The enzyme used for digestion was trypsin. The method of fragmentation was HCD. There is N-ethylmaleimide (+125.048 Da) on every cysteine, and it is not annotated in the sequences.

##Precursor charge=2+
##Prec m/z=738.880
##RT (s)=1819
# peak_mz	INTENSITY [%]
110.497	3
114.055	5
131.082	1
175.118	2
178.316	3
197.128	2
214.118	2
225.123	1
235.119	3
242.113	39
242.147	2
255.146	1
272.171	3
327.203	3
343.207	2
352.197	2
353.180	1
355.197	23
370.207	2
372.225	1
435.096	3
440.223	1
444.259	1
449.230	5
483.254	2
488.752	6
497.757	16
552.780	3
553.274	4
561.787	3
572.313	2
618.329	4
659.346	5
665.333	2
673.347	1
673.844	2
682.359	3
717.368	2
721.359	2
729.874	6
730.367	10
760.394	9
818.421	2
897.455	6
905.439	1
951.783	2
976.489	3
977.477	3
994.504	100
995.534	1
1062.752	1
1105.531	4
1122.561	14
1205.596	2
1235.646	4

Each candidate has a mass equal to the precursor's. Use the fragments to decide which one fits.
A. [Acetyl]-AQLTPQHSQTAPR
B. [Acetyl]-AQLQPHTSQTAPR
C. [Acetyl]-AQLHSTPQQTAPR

Option B: [Acetyl]-AQLQPHTSQTAPR. The counts of b and y ions that match are 17 for A, 24 for B and 15 for C.

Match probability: 99%
Ions assigned: 175.118 y1, 272.171 y2, 343.207 y3, 444.259 y4, 572.313 y5, 659.346 y6, 760.394 y7, 897.455 y8, 449.230 y8++, 994.504 y9, 497.757 y9++, 1122.561 y10, 561.787 y10++, 1235.646 y11, 618.329 y11++, 682.359 y12++, 114.055 b1, 242.113 b2, 355.197 b3, 483.254 b4, 717.368 b6, 818.421 b7, 905.439 b8, 1205.596 b11, 255.146 y2-NH3, 440.223 y8-H2O++, 976.489 y9-H2O, 977.477 y9-NH3, 488.752 y9-H2O++, 1105.531 y10-NH3, 552.780 y10-H2O++, 553.274 y10-NH3++, 673.347 y12-H2O++, 673.844 y12-NH3++, 214.118 a2, 327.203 a3, 729.874 precursor-H2O++, 730.367 precursor-NH3++, 235.119 internal-PH, 370.207 internal-QLQ